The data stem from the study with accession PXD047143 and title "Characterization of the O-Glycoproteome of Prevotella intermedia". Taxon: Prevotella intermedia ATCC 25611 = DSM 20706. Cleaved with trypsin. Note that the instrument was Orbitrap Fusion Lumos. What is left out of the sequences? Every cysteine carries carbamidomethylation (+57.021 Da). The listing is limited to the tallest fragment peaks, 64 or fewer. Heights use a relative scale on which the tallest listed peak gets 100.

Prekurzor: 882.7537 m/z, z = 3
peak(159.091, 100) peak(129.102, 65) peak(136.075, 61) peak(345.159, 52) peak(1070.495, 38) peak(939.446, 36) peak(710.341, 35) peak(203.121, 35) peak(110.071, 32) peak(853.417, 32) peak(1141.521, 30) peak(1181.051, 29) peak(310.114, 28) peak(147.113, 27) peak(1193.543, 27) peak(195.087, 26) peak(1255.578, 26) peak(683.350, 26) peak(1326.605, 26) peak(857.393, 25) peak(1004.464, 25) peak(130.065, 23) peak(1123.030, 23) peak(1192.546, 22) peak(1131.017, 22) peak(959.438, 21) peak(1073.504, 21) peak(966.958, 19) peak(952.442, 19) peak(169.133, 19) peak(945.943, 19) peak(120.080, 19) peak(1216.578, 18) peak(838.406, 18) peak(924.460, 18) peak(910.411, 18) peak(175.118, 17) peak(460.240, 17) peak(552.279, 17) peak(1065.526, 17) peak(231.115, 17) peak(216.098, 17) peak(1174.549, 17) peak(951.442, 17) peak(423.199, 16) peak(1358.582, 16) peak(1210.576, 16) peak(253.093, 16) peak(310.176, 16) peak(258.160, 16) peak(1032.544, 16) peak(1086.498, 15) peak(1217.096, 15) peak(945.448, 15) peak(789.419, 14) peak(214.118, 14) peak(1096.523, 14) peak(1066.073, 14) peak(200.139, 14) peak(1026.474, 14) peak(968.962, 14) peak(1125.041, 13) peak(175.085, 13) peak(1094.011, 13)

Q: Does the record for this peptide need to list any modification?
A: The answer is no.

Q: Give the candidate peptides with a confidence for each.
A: MVNLHDFFSTKANAMTQSANQYK (confidence 99%)

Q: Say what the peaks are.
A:
mz,ion
110.071,imm H
120.080,imm F
129.102,y1-H2O
136.075,imm Y
147.113,y1
200.139,internal-KA
203.121,a2
214.118,internal-VN
216.098,internal-QS
231.115,b2
253.093,internal-HD
310.176,y2
345.159,b3
552.279,y4
710.341,b6
838.406,y7
857.393,b7
939.446,y8
968.962,b17(2+)
1004.464,b8
1026.474,y18(2+)
1070.495,y9
1073.504,b9-H2O
1086.498,y19-NH3(2+)
1141.521,y10
1174.549,b10-H2O
1192.546,b10
1193.543,b10 iso1
1255.578,y11
1326.605,y12